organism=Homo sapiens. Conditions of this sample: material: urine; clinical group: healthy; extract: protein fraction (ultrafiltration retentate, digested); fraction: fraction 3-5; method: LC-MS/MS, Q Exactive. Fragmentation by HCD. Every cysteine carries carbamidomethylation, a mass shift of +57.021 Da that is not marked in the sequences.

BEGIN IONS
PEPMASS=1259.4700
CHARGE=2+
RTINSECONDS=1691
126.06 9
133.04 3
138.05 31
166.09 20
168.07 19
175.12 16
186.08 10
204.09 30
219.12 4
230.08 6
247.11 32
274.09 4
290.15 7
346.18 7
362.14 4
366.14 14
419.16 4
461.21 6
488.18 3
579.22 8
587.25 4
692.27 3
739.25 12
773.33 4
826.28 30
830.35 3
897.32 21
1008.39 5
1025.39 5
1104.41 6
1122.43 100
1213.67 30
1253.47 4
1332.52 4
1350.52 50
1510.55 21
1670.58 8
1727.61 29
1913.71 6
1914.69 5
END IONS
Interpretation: VM[+15.9949]VDGSWGCCPMPQASCCEDR [0.99]
PTMs: oxidation on M2; Elemental formula: C98H152N30O36S6; Precursor error: -2.2 ppm; Backbone bonds with an ion: 16 of 20; Protein: Progranulin (GRN, P28799); Protein positions: 141-161; Observed mass: 2516.925 Da; Residues the ladder does not order: V1-M2, G5-W7, C18-E19
What each peak is: 133.04: immonium C(cam) | 175.12: y1 | 219.12: a2 | 247.11: b2 | 290.15: y2 | 346.18: b3 | 362.14: int M[+15.9949]VD | 461.21: b4 | 579.22: y4 | 587.25: b6-H2O | 739.25: y5 | 773.33: b7-H2O | 826.28: y6 | 830.35: b8-H2O | 897.32: y7 | 1008.39: b9 | 1025.39: y8 | 1122.43: y9 | 1253.47: y10 | 1332.52: y11-H2O | 1350.52: y11 | 1510.55: y12 | 1670.58: y13 | 1727.61: y14